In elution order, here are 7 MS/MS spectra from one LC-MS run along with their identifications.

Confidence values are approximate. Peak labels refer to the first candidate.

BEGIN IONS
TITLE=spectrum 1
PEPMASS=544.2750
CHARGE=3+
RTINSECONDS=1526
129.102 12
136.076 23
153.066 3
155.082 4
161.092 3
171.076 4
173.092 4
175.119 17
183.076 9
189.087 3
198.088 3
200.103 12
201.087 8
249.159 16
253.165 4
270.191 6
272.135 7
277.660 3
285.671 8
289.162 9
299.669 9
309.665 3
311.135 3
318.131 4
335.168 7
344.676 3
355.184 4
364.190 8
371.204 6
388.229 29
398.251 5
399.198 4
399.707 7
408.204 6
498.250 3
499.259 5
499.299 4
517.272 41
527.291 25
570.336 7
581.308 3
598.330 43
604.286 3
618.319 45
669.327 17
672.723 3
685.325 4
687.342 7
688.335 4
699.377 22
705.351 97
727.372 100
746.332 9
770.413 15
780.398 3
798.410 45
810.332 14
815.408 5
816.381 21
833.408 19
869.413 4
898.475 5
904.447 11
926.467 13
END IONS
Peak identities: 175.119: y1; 289.162: y2; 388.229: y3; 517.272: y4; 618.319: y5; 309.665: y5²⁺; 705.351: y6; 833.408: y7; 904.447: y8; 270.191: b2; 398.251: b3; 527.291: b4; 598.330: b5; 299.669: b5²⁺; 727.372: b6; 364.190: b6²⁺; 798.410: b7; 399.707: b7²⁺; 926.467: b8; 272.135: y2-NH3; 371.204: y3-NH3; 499.259: y4-H2O; 687.342: y6-H2O; 816.381: y7-NH3; 408.204: y7-H2O²⁺; 253.165: b2-NH3; 581.308: b5-NH3; 355.184: b6-H2O²⁺; 780.398: b7-H2O; 498.250: b9-H2O²⁺; 499.299: a4; 570.336: a5; 699.377: a6; 770.413: a7; 898.475: a8; 161.092: int(ST-CO); 171.076: int(ST-H2O); 173.092: int(EA-CO); 183.076: int(EA-H2O); 189.087: int(ST); 200.103: int(AQ); 201.087: int(EA); 318.131: int(STE)
Peptide call: LRQEAEAQSTEVNR
Confidence: 99%
Backbone bonds with an ion: 12 of 13

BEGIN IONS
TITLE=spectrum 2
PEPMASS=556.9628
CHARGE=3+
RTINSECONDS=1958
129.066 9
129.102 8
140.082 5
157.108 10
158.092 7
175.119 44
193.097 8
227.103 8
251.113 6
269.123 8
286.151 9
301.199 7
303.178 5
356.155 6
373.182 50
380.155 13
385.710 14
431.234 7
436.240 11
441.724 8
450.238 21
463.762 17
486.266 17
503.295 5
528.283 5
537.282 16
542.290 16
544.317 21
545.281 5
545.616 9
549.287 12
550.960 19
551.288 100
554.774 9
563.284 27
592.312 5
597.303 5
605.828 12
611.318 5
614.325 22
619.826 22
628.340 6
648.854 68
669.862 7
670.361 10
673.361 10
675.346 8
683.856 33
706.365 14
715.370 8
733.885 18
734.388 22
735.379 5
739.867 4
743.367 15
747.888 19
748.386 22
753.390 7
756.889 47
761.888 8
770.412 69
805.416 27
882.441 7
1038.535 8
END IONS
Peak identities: 175.119: y1; 303.178: y2; 431.234: y3; 544.317: y4; 673.361: y5; 770.412: y6; 385.710: y6²⁺; 463.762: y7²⁺; 528.283: y8²⁺; 592.312: y9²⁺; 648.854: y10²⁺; 706.365: y11²⁺; 756.889: y12²⁺; 373.182: b3; 486.266: b4; 614.325: b5; 743.367: b6; 450.238: b7²⁺; 563.284: b9²⁺; 619.826: b10²⁺; 683.856: b11²⁺; 747.888: b12²⁺; 157.108: y1-H2O; 158.092: y1-NH3; 286.151: y2-NH3; 753.390: y6-NH3; 1038.535: y8-NH3; 356.155: b3-NH3; 597.303: b5-NH3; 882.441: b7-NH3; 441.724: b7-NH3²⁺; 554.774: b9-NH3²⁺; 611.318: b10-NH3²⁺; 675.346: b11-NH3²⁺; 715.370: a6; 550.960: precursor-H2O³⁺; 551.288: precursor-NH3³⁺; 227.103: int(PE); 748.386: b12²⁺ isotope
Peptide call: RTDLQERPELQQR
Confidence: 99%
Backbone bonds with an ion: 12 of 12
Organism: Marchantia polymorpha

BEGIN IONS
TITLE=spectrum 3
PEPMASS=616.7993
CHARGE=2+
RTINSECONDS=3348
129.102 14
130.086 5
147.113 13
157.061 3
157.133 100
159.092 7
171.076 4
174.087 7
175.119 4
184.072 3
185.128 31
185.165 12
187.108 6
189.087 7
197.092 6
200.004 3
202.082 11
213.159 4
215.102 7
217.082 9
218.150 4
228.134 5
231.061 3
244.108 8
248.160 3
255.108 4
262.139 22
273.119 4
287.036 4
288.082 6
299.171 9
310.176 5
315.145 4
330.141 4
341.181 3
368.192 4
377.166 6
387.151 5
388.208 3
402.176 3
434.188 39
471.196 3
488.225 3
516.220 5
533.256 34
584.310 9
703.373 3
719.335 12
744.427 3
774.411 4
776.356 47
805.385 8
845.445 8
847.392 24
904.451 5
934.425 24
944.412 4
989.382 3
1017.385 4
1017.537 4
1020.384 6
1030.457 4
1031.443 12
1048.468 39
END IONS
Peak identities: 147.113: y1; 262.139: y2; 377.166: y3; 434.188: y4; 533.256: y5; 719.335: y6; 776.356: y7; 847.392: y8; 934.425: y9; 1048.468: y10; 185.128: b2; 299.171: b3; 129.102: y1-H2O; 130.086: y1-NH3; 1030.457: y10-H2O; 1031.443: y10-NH3; 368.192: b4-H2O; 157.133: a2; 174.087: int(NS-CO); 184.072: int(NS-H2O); 202.082: int(NS); 228.134: int(IN); 231.061: int(DD); 244.108: int(GW); 255.108: int(NSA-H2O); 273.119: int(NSA); 288.082: int(GDD); 315.145: int(AGW); 330.141: int(NSAG); 387.151: int(VGDD); 402.176: int(SAGW); 159.092: W immonium
Peptide call: AINSAGWVGDDK
Confidence: 99%
Backbone bonds with an ion: 10 of 11

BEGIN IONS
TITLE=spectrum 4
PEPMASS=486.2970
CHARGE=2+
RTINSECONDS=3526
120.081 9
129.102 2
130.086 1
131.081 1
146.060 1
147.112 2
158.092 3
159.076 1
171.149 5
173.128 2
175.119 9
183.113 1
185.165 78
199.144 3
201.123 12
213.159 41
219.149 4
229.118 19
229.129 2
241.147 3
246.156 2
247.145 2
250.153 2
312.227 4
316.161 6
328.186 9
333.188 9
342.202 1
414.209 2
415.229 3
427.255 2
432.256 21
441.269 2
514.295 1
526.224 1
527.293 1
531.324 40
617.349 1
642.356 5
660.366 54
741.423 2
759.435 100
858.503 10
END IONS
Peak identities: 175.119: y1; 246.156: y2; 333.188: y3; 432.256: y4; 531.324: y5; 660.366: y6; 759.435: y7; 858.503: y8; 213.159: b2; 312.227: b3; 441.269: b4; 158.092: y1-NH3; 229.129: y2-NH3; 316.161: y3-NH3; 415.229: y4-NH3; 514.295: y5-NH3; 642.356: y6-H2O; 741.423: y7-H2O; 185.165: a2; 131.081: int(SA-CO); 159.076: int(SA); 171.149: int(VV-CO); 199.144: int(VV); 201.123: int(VE-CO); 229.118: int(VE); 328.186: int(VVE); 427.255: int(VVEV)
Peptide call: LVVEVVSAR
Confidence: 99%
Backbone bonds with an ion: 8 of 8

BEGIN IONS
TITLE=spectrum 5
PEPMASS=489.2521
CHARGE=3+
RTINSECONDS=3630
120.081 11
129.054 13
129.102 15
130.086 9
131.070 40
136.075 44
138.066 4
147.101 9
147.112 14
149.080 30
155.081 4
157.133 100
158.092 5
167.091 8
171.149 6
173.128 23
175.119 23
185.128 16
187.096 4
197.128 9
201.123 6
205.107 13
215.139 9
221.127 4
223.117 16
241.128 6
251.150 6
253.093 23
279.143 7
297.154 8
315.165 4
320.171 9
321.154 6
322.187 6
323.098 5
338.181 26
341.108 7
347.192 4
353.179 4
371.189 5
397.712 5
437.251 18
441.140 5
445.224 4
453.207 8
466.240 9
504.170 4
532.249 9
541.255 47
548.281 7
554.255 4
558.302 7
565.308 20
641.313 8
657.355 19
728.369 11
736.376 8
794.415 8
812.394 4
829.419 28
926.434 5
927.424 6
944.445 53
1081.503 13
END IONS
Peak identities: 175.119: y1; 338.181: y2; 437.251: y3; 565.308: y4; 728.369: y5; 829.419: y6; 944.445: y7; 1081.503: y8; 541.255: y8²⁺; 641.313: y10²⁺; 185.128: b2; 158.092: y1-NH3; 320.171: y2-H2O; 321.154: y2-NH3; 548.281: y4-NH3; 812.394: y6-NH3; 926.434: y7-H2O; 927.424: y7-NH3; 532.249: y8-H2O²⁺; 157.133: a2; 173.128: int(IS-CO); 201.123: int(IS); 251.150: int(LH); 253.093: int(HD); 453.207: int(SLHD); 554.255: int(YQVY); 136.075: Y immonium
Peptide call: AISLHDTYQVYR
Confidence: 99%
Backbone bonds with an ion: 9 of 11
Organism: Marchantia polymorpha

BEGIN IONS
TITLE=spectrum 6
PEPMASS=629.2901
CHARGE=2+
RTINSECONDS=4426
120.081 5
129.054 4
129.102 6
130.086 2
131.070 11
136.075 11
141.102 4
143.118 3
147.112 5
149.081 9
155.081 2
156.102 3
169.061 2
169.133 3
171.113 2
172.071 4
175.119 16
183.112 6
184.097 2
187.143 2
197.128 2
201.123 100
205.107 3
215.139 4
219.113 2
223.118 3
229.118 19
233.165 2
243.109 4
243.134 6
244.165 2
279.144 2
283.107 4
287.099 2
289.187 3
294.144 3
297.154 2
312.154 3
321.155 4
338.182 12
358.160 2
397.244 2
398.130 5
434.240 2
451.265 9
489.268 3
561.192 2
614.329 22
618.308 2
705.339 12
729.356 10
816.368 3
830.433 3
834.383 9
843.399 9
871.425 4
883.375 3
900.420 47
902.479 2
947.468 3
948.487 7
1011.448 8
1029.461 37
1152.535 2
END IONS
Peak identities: 175.119: y1; 338.182: y2; 451.265: y3; 614.329: y4; 729.356: y5; 843.399: y6; 900.420: y7; 1029.461: y8; 229.118: b2; 358.160: b3; 321.155: y2-NH3; 434.240: y3-NH3; 1011.448: y8-H2O; 201.123: a2; 172.071: int(GN); 215.139: int(LE-CO); 243.134: int(LE); 287.099: int(GND); 136.075: Y immonium
Peptide call: DLEGNDYLYR
Confidence: 99%
Backbone bonds with an ion: 8 of 9
Organism: Marchantia polymorpha

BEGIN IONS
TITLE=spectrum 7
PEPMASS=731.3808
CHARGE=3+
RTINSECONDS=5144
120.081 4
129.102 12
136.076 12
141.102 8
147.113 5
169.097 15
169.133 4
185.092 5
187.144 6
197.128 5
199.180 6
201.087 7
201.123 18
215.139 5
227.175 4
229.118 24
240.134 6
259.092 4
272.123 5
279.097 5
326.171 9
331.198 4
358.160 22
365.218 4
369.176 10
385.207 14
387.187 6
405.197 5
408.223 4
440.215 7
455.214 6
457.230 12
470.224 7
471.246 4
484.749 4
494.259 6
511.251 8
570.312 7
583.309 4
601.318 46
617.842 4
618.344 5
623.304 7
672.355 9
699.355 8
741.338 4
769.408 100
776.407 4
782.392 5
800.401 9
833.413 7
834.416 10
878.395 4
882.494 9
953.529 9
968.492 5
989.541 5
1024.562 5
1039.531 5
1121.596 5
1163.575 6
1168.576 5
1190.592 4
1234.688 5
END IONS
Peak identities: 147.113: y1; 405.197: y3; 601.318: y5; 672.355: y6; 769.408: y7; 385.207: y7²⁺; 882.494: y8; 953.529: y9; 1024.562: y10; 229.118: b2; 358.160: b3; 457.230: b4; 570.312: b5; 699.355: b6; 800.401: b7; 968.492: b9; 1039.531: b10; 1168.576: b11; 129.102: y1-H2O; 387.187: y3-H2O; 583.309: y5-H2O; 782.392: b7-H2O; 201.123: a2; 141.102: int(PA-CO); 169.097: int(PA); 169.133: int(PV-CO); 197.128: int(PV); 201.087: int(AE); 240.134: int(PAA); 259.092: int(EE); 272.123: int(AAE); 326.171: int(PVE); 365.218: int(PAPV); 369.176: int(PAAE); 440.215: int(PAAEA); 455.214: int(PVEE); 471.246: int(EEVI); 494.259: int(PAPVE); 511.251: int(PAAEAA); 623.304: int(PAPVEE)
Peptide call: VEEVIETPAAEAAIPAPVEEK
Confidence: 99%
Backbone bonds with an ion: 16 of 20
Organism: Marchantia polymorpha

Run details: In terms of species, the sample is from Marchantia polymorpha. The enzyme used for digestion was trypsin. Acquired on Orbitrap Exploris 480 with HCD.